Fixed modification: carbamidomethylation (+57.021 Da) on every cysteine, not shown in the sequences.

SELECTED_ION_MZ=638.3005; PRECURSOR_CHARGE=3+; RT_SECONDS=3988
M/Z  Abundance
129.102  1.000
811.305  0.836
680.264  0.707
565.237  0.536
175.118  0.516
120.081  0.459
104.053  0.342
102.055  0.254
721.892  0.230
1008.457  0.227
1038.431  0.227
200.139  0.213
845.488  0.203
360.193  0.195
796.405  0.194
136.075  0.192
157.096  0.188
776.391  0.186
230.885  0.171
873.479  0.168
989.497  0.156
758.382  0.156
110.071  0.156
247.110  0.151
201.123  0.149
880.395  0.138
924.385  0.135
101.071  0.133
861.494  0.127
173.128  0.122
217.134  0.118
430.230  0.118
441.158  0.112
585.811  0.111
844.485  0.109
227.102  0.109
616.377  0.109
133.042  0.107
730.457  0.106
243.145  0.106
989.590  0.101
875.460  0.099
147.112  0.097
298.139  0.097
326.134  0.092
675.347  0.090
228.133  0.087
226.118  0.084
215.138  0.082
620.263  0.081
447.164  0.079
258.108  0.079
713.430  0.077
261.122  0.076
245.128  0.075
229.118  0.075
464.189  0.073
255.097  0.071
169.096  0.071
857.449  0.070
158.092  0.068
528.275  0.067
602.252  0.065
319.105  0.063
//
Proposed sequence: GVNKEFTVNIMDTCER
Reliability: confident, 99%
Elemental formula: C79H129N23O28S2
Calculated mass: 1911.8819 Da
Matched intensity: 61%
Protein match: DnaJ homolog subfamily A member 3, mitochondrial (DNAJA3, Q96EY1)
Location: 223-238
Precursor neutral mass: 1911.880 Da
Stretches of unproven order: G1-V2, N3-E5, C14-E15
Peaks accounted for: 175.12 = y(1), 464.19 = y(3), 565.24 = y(4), 680.26 = y(5), 811.31 = y(6), 924.39 = y(7), 1038.43 = y(8), 157.10 = b(2), 528.28 = b(5), 675.35 = b(6), 776.39 = b(7), 875.46 = b(8), 989.50 = b(9), 158.09 = y(1)-NH3, 447.16 = y(3)-NH3, 758.38 = b(7)-H2O, 857.45 = b(8)-H2O, 129.10 = a(2), 243.15 = a(3), 173.13 = internal TV-CO, 200.14 = internal NI-CO, 201.12 = internal TV, 228.13 = internal NI, 102.06 = imm(E), 104.05 = imm(M), 120.08 = imm(F), 133.04 = imm(C(cam))

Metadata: The sample analysed here came from Homo sapiens. Recorded for this sample: strain: HEK293T; material: cells, streptavidin pull-down of biotinylated proteins; treatment: biotin; dose: 500 µM biotin; time: 3 h biotin labelling; medium: DMEM with 10% fetal bovine serum. Protein digestion was performed with trypsin. Fragment spectra were generated by HCD and measured on LTQ Orbitrap Velos.